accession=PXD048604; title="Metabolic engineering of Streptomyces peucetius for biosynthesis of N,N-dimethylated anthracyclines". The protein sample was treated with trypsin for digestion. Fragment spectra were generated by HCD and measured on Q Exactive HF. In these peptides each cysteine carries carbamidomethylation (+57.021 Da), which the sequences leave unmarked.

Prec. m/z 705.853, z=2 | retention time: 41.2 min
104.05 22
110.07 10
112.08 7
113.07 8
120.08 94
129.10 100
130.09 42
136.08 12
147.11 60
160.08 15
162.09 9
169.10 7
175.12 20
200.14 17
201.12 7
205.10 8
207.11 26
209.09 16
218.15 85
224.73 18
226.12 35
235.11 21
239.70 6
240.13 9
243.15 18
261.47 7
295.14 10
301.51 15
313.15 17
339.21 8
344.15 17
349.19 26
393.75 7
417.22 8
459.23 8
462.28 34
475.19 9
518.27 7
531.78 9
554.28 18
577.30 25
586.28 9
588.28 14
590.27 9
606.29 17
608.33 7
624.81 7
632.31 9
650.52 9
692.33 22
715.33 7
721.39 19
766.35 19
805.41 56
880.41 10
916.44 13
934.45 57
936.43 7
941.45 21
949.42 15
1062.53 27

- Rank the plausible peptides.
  {"FSNKEIDDLMAK": "99%"}

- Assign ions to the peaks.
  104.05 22 imm(M)
110.07 10 unassigned
112.08 7 unassigned
113.07 8 unassigned
120.08 94 imm(F)
129.10 100 y(1)-H2O
130.09 42 y(1)-NH3
136.08 12 unassigned
147.11 60 y(1)
160.08 15 unassigned
162.09 9 unassigned
169.10 7 unassigned
175.12 20 unassigned
200.14 17 y(2)-H2O
201.12 7 y(2)-NH3
205.10 8 unassigned
207.11 26 a(2)
209.09 16 unassigned
218.15 85 y(2)
224.73 18 unassigned
226.12 35 unassigned
235.11 21 b(2)
239.70 6 unassigned
240.13 9 unassigned
243.15 18 NK internal
261.47 7 unassigned
295.14 10 unassigned
301.51 15 unassigned
313.15 17 unassigned
339.21 8 unassigned
344.15 17 IDD internal
349.19 26 y(3)
393.75 7 unassigned
417.22 8 unassigned
459.23 8 b(4)-H2O
462.28 34 y(4)
475.19 9 DDLM internal
518.27 7 unassigned
531.78 9 y(9)^2+
554.28 18 unassigned
577.30 25 y(5)
586.28 9 unassigned
588.28 14 b(5)-H2O
590.27 9 unassigned
606.29 17 b(5)
608.33 7 unassigned
624.81 7 unassigned
632.31 9 y(11)^2+
650.52 9 unassigned
692.33 22 y(6)
715.33 7 unassigned
721.39 19 unassigned
766.35 19 unassigned
805.41 56 y(7)
880.41 10 unassigned
916.44 13 y(8)-H2O
934.45 57 y(8)
936.43 7 unassigned
941.45 21 unassigned
949.42 15 b(8)
1062.53 27 unassigned

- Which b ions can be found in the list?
  b2, b5 and b8.

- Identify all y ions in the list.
  y1, y2, y3, y4, y5, y6, y7, y8, y9 and y11.